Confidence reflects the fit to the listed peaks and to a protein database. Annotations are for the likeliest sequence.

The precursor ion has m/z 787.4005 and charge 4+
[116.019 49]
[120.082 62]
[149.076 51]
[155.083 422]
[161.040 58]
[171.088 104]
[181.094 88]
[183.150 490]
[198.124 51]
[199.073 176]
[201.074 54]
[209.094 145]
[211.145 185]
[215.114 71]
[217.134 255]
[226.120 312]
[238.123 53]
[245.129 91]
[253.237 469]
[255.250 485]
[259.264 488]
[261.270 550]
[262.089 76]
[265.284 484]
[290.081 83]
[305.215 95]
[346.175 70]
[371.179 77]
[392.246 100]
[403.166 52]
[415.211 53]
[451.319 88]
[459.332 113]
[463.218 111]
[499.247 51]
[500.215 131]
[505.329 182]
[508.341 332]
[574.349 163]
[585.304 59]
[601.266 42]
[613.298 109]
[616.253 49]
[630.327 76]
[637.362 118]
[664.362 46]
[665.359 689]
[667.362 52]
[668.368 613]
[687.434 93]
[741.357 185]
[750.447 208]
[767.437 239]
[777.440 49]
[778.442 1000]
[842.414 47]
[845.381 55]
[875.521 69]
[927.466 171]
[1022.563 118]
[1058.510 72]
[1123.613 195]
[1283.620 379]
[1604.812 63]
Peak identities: y1 451.319 | y2 508.341 | y3 668.368 | y4 767.437 | y5 927.466 | y6 1058.510 | y9 1283.620 | b1 392.246 | b2 505.329 | b3 665.359 | b4 778.442 | b6 1022.563 | b7 1123.613 | b11-H2O 1604.812 | a3 637.362 | a4 750.447 | int. PGA 226.120 | int. PFT 346.175 | int. LC[Carbamidomethyl]E 403.166 | int. PLC[Carbamidomethyl]E 500.215 | int. PLC[Carbamidomethyl]EL 613.298 | int. PGAMC[Carbamidomethyl]V 616.253 | int. PLC[Carbamidomethyl]ELQ 741.357 | imm F 120.082 | intact tag 305.215
Best candidate: [TMTpro]-SLC[Carbamidomethyl]IPFTPLC[Carbamidomethyl]ELQPGAMC[Carbamidomethyl]VC[Carbamidomethyl]GK[TMTpro]
Confidence in the match: 99%
PTMs: a TMTpro tag on the N-terminus, carbamidomethylation on C3, carbamidomethylation on C10, carbamidomethylation on C18, carbamidomethylation on C20 and a TMTpro tag on K22
Precursor error: -0.7 ppm
Matched intensity: 48%
Bonds covered: 13 of 21
Residues the ladder does not order: P5-F6, P8-Q13, P14-A16

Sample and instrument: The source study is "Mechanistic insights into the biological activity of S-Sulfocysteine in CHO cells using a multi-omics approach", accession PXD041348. The sample derives from Cricetulus griseus. Experimental condition: run type: fraction series; strain: CHO-K1 GS; material: cells; extract: tryptic peptides, high pH reversed-phase fraction; fraction: fraction 4. Proteins were cut into peptides with trypsin. The experiment used timsTOF Pro as its mass spectrometer.